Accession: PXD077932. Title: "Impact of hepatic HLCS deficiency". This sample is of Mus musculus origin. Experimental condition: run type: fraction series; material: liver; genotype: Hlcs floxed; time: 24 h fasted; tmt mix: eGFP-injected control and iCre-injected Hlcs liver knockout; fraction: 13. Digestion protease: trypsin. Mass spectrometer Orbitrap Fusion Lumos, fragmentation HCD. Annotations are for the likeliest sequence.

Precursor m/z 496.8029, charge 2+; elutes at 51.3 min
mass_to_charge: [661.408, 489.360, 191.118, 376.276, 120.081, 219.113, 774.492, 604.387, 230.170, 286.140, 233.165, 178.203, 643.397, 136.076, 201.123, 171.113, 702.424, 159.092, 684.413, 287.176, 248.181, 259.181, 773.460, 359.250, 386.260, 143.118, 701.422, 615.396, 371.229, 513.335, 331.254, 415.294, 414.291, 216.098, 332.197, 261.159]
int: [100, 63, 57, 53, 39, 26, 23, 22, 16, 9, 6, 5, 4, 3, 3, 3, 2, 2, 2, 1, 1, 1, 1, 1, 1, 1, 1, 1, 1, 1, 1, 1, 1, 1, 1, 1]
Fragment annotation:
mz,ion
120.081,immonium F
143.118,int IG-CO
171.113,int IG
191.118,a2
219.113,b2
230.170,cleaved tag
233.165,int FI-CO
261.159,int FI
286.140,int IGD
332.197,b3
359.250,y1-NH3
376.276,y1
489.360,y2
604.387,y3
643.397,y4-H2O
661.408,y4
774.492,y5
Proposed sequence: AFIGDIK(tmt)
Confidence: 98%
Formula: C44[13C]4H78N9[15N]O12
Calculated mass: 991.5905 Da
Precursor mass error: +0.7 ppm
Intensity explained: 93%
Bond coverage: 5 of 6
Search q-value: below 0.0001
Source protein: Inter-alpha-trypsin inhibitor heavy chain H1 (Itih1, Q61702)
Position in protein: 105-111
Species: Mus musculus
Order taken from the database: A1-F2